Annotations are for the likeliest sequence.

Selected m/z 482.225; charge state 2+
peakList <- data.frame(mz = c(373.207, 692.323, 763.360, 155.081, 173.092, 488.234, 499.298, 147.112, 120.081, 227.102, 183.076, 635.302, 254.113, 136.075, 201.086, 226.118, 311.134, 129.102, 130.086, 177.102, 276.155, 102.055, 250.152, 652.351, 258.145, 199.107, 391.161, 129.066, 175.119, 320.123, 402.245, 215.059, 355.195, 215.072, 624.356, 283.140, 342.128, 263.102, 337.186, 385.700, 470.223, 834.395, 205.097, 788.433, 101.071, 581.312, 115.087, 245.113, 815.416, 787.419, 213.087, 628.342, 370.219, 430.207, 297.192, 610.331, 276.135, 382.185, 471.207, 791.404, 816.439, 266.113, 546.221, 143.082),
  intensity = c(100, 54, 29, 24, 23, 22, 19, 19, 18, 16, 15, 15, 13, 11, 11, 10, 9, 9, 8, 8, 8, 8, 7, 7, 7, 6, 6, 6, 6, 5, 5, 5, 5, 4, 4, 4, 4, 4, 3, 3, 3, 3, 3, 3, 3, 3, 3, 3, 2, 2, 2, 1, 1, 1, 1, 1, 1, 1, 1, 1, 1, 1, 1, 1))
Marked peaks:
* 101.071 = int AG-CO
* 102.055 = a1
* 115.087 = int AA-CO
* 120.081 = imm(F)
* 129.066 = int AG
* 129.102 = y1-H2O
* 130.086 = y1-NH3
* 143.082 = int AA
* 147.112 = y1
* 173.092 = a2
* 177.102 = int GF-CO
* 183.076 = b2-H2O
* 199.107 = int PE-CO
* 201.086 = b2
* 205.097 = int GF
* 213.087 = int DP
* 227.102 = int PE
* 254.113 = b3-H2O
* 258.145 = y2-H2O
* 263.102 = int FD
* 276.135 = int AGF
* 276.155 = y2
* 311.134 = b4-H2O
* 320.123 = int GFD
* 342.128 = int DPE
* 355.195 = y3-H2O
* 373.207 = y3
* 382.185 = y7 2+
* 391.161 = int AGFD
* 470.223 = y4-H2O
* 471.207 = y4-NH3
* 488.234 = y4
* 635.302 = y5
* 692.323 = y6
* 763.360 = y7
* 834.395 = y8
Candidates, best first:
1) EAAGFDPEK	confident
Mods: none
Elemental formula: C42H62N10O16
Theoretical neutral mass: 962.4345 Da
Intensity explained: 77%
Cleavages seen: 8 of 8
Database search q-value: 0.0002
Protein: Transketolase (tkt, B9L6S7)
Precursor neutral mass: 962.435 Da
Residues whose order the peaks leave open: none

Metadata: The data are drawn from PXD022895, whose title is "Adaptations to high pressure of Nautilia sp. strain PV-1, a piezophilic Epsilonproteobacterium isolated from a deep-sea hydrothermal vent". The sample was sourced from Nautilia sp. PV-1. The sample: strain: PV-1; material: cells; genome: NZ_CP026530. The digestion used trypsin. MS instrument: Q Exactive HF.